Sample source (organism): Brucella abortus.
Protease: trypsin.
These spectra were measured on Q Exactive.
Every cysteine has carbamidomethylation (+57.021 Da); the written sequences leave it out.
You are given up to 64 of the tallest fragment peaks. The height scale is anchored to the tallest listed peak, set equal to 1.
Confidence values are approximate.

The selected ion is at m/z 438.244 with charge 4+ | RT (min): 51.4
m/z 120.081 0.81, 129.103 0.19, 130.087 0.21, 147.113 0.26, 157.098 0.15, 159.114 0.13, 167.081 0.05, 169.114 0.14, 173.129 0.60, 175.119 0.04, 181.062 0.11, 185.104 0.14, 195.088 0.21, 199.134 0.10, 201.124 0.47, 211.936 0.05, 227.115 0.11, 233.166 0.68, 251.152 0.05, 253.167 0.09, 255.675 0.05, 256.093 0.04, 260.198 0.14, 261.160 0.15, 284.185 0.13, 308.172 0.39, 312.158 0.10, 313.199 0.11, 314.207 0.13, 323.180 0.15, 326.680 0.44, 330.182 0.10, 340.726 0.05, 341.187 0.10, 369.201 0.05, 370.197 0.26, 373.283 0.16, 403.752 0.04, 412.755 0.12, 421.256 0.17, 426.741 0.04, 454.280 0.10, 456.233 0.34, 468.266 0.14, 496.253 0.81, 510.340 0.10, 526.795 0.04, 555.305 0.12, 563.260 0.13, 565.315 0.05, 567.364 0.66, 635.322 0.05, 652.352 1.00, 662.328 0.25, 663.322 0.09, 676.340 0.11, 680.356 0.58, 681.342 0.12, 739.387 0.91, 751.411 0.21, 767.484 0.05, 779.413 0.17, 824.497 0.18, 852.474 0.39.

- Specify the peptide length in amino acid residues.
  It has 16 residues.

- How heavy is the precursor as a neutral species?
  By the relation M = (m/z − 1.00728) × 4, M is 1748.947 Da.

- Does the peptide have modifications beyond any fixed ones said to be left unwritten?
  No modifications to list.

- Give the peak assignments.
    147.11 y1 +K
  260.20 y2 +L
  373.28 y3 +L
  510.34 y4 +H
  255.68 y4^2
  567.36 y5 +G
  284.19 y5^2
  340.73 y6^2 +I
  767.48 y7 +S
  824.50 y8 +G
  412.76 y8^2
  129.10 y1-18
  130.09 y1-17
  403.75 y8-18^2
  468.27 y9-18^2
  496.25 b4-18
  779.41 b7-18
  308.17 int. IGH
  421.26 int. IGHL
  454.28 int. IRPS

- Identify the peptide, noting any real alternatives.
  EDIRPSVEGSIGHLLK (near certain)
Probably mixed in: LFSLISPVSHGR, charge 3, m/z 438.25; its peaks: y1 175.12, b2 261.16, y3 369.20, y4 456.23, y5 555.31, y6 652.35, y7 739.39, y8 852.47